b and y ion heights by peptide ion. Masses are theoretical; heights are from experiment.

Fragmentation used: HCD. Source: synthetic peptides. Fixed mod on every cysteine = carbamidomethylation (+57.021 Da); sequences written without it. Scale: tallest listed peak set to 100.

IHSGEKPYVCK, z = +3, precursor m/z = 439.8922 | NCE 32
<peaks>
136.075=7.0 (immonium Y)
147.113=24.0 (y1)
251.150=77.0 (b2)
307.143=80.0 (y2)
333.668=67.0 (y5^2)
338.182=12.0 (b3)
395.204=4.0 (b4)
397.715=7.0 (y6^2)
406.212=35.0 (y3)
490.747=7.0 (y8^2)
524.246=12.0 (b5)
534.263=55.0 (y9^2)
569.275=39.0 (y4)
602.793=19.0 (y10^2)
652.341=4.0 (b6)
666.328=100.0 (y5)
794.423=9.0 (y6)
980.487=4.0 (y8)
1067.519=6.0 (y9)
</peaks>

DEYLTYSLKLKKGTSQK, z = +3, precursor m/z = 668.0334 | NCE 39
<peaks>
147.113=26.4 (y1)
245.077=100.0 (b2)
275.171=3.8 (y2)
362.203=9.4 (y3)
408.140=17.0 (b3)
463.251=3.8 (y4)
509.324=5.7 (y9^2)
520.273=28.3 (y5)
565.866=3.8 (y10^2)
609.382=9.4 (y11^2)
648.367=28.3 (y6)
690.914=11.3 (y12^2)
741.438=22.6 (y13^2)
776.462=20.8 (y7)
797.980=9.4 (y14^2)
879.512=3.8 (y15^2)
889.547=26.4 (y8)
1017.641=17.0 (y9)
1217.758=7.6 (y11)
</peaks>

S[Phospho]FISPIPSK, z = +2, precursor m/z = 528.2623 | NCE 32
<peaks>
147.113=7.0 (y1)
234.145=7.0 (y2)
271.171=4.0 (y5^2)
315.074=6.0 (b2)
331.198=100.0 (y3)
428.158=8.0 (b3)
444.282=4.0 (y4)
515.190=1.0 (b4)
541.334=27.0 (y5)
628.366=81.0 (y6)
741.451=22.0 (y7)
</peaks>

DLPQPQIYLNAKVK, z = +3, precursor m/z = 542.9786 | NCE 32
<peaks>
147.113=10.0 (y1)
229.118=30.0 (b2)
246.181=7.5 (y2)
336.724=5.0 (y6^2)
374.276=5.0 (y3)
418.255=5.0 (y7^2)
445.313=15.0 (y4)
538.827=5.0 (y9^2)
559.356=37.5 (y5)
587.353=100.0 (y10^2)
672.440=32.5 (y6)
699.909=30.0 (y12^2)
835.504=40.0 (y7)
948.588=27.5 (y8)
1076.646=5.0 (y9)
1173.699=87.5 (y10)
</peaks>

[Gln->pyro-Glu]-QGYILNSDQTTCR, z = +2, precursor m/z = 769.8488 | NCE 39
<peaks>
169.061=2.0 (b2)
175.119=42.0 (y1)
332.124=26.0 (b3)
335.150=23.0 (y2)
436.197=27.0 (y3)
445.208=26.0 (b4)
537.245=28.0 (y4)
665.304=84.0 (y5)
780.331=26.0 (y6)
867.362=57.0 (y7)
981.405=100.0 (y8)
1094.490=61.0 (y9)
</peaks>

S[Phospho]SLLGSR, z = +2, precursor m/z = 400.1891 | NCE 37
<peaks>
175.119=22.0 (y1)
255.038=2.0 (b2)
262.151=4.0 (y2)
319.172=48.0 (y3)
368.122=3.0 (b3)
432.257=100.0 (y4)
545.341=11.0 (y5)
632.373=7.0 (y6)
</peaks>